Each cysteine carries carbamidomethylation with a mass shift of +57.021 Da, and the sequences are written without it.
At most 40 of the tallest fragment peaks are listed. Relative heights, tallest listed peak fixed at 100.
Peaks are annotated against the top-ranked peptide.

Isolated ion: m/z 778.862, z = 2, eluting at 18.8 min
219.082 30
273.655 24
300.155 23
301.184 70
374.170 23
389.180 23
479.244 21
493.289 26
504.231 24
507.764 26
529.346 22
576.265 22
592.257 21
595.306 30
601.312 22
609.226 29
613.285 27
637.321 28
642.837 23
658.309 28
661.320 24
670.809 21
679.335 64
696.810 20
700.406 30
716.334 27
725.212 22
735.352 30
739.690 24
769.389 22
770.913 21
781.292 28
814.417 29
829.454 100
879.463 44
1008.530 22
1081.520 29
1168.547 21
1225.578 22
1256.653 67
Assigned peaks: 301.184 (y3), 679.335 (y6), 879.463 (y8), 219.082 (b2), 735.352 (y14²⁺), 1081.520 (y10), 613.285 (y12²⁺), 661.320 (y6-H2O), 389.180 (b4), 1225.578 (y12), 576.265 (y11-NH3²⁺), 1168.547 (y11)
Best candidate: SMIGSDSSITNYPGK [0.99]
Mods: none
Elemental formula: C65H105N17O25S
Bonds covered: 8 of 14
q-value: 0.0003
Order not shown by the fragments: D6-S7, S8-I9, T10-Y12, P13-K15

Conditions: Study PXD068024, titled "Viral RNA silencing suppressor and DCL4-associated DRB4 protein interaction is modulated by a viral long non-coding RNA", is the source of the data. Taxonomy: Nicotiana benthamiana. Sample details: material: leaf; treatment: TurboID-EYFP-p14 (bait); extract: streptavidin enrichment of biotinylated proteins; dose: 200 µM biotin; time: 40 h post-infiltration plus 6 h biotin; method: timsTOF Pro 2, DDA. The enzyme used for digestion was trypsin.